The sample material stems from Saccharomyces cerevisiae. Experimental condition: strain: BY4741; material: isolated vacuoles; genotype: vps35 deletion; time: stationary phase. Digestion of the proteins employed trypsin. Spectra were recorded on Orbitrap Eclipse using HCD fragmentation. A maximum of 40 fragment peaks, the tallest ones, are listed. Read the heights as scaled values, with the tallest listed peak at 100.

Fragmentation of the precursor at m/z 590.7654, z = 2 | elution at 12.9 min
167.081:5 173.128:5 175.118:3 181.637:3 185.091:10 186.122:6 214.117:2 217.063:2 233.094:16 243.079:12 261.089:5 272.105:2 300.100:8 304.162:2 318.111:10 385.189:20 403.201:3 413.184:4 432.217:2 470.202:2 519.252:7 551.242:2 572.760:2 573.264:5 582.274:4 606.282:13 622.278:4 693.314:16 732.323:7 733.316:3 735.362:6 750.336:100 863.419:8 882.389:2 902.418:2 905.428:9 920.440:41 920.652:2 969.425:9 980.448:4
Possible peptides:
- EMGIGSSSQER - 99%
PTMs: none
Calculated monoisotopic mass: 1179.5190 Da
Intensity explained: 70%
Protein's organism: Saccharomyces cerevisiae
Measured neutral mass: 1179.516 Da
Termini: one end was not made by the enzyme
Identified fragments:
y1	175.118
a2	233.094
b2-H2O	243.079
b2	261.089
b3-H2O	300.100
y2	304.162
b3	318.111
b4-H2O	413.184
y3	432.217
b5-H2O	470.202
y4	519.252
y5	606.282
y6	693.314
y7-H2O	732.323
y7	750.336
y8	863.419
y9	920.440